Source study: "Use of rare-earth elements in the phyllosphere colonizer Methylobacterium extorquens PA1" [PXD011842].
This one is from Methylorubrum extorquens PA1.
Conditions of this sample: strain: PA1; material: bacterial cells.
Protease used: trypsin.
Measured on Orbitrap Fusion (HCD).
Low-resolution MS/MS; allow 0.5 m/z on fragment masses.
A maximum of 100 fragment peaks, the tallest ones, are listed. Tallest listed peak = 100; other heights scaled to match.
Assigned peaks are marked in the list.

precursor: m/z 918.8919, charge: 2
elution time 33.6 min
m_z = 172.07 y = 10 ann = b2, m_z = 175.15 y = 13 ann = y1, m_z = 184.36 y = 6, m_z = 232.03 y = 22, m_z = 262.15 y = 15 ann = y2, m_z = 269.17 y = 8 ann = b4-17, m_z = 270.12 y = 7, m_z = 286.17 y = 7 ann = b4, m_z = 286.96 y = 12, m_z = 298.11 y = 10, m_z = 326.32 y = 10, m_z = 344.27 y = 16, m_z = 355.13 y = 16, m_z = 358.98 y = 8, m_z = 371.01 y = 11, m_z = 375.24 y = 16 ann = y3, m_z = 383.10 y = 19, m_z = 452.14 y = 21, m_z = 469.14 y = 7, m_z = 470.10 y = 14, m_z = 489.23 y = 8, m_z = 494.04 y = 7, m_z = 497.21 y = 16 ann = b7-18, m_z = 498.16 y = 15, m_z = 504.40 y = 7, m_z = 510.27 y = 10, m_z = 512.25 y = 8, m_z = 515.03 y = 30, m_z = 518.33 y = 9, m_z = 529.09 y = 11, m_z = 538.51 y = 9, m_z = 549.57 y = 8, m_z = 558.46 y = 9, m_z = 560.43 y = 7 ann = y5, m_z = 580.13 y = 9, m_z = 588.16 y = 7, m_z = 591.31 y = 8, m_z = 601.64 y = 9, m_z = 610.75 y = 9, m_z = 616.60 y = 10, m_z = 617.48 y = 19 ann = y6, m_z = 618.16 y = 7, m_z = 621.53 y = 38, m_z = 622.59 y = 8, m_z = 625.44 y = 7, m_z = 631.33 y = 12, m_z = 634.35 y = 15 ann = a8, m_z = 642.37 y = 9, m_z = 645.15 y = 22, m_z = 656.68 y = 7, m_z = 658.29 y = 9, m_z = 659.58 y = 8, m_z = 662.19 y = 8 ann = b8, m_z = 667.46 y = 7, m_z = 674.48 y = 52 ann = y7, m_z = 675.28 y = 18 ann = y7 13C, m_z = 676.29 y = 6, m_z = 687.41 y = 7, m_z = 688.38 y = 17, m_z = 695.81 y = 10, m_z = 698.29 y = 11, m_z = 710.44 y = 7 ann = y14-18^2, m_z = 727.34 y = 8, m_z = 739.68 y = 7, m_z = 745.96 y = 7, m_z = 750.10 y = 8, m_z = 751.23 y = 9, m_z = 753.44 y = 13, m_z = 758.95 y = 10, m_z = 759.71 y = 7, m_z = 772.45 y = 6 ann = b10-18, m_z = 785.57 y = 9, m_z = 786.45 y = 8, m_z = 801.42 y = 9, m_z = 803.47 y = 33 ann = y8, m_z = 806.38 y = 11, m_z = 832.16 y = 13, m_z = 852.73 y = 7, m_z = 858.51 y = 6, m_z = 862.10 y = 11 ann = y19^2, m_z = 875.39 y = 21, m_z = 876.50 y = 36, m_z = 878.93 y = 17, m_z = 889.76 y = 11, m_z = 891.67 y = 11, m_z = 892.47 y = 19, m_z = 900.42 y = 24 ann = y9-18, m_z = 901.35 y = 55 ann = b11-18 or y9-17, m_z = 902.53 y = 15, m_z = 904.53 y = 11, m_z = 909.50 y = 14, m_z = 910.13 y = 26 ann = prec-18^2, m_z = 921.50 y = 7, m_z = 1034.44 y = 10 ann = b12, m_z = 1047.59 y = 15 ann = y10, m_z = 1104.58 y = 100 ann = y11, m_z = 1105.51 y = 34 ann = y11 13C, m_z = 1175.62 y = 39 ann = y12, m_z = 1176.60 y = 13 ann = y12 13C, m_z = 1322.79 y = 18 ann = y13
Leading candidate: [+57.0215]-GGGGGGDFAGEDEGGGQISR (prob. 0.30)
Precursor neutral mass: 1835.769 Da